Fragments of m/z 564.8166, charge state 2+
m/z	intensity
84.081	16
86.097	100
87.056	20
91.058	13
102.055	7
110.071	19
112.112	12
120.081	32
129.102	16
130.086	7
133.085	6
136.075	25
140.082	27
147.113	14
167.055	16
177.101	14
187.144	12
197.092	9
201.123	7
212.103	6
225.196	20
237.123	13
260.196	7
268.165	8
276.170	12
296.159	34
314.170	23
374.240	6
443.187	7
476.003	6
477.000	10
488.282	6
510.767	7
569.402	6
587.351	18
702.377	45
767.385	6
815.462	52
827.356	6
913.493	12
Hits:
1. [+27.9949]-VSVIDVNNIK - 0.80
2. VS[+27.9949]VIDVNNIK - 0.10
Protein's organism: Flavobacterium johnsoniae
Matched peaks (best match): 147.11 (y1 +K) | 260.20 (y2 +I) | 374.24 (y3 +N) | 488.28 (y4 +N) | 587.35 (y5 +V) | 702.38 (y6 +D) | 815.46 (y7 +I) | 314.17 (b3 +[+27.9949]-VSV) | 129.10 (y1-H2O) | 130.09 (y1-NH3) | 197.09 (b2-H2O) | 296.16 (b3-H2O) | 443.19 (internal DVNN) | 84.08 (immonium K-NH3) | 86.10 (immonium L/I) | 87.06 (immonium N)

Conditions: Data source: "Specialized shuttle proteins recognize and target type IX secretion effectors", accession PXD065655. Material from Flavobacterium johnsoniae was analysed. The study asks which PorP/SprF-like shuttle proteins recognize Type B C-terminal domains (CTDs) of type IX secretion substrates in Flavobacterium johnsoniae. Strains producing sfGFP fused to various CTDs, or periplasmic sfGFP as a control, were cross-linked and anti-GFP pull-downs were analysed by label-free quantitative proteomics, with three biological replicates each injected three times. Conditions of this sample: strain: CJ1827 (streptomycin-resistant derivative of ATCC 17061); material: cell lysate; medium: Casitone Yeast Extract (CYE); extract: anti-GFP co-immunoprecipitation after DSSO cross-linking. Digested with trypsin. MS/MS acquired on Q Exactive Plus. Charge deconvolution was applied to those fragments whose charge was readable.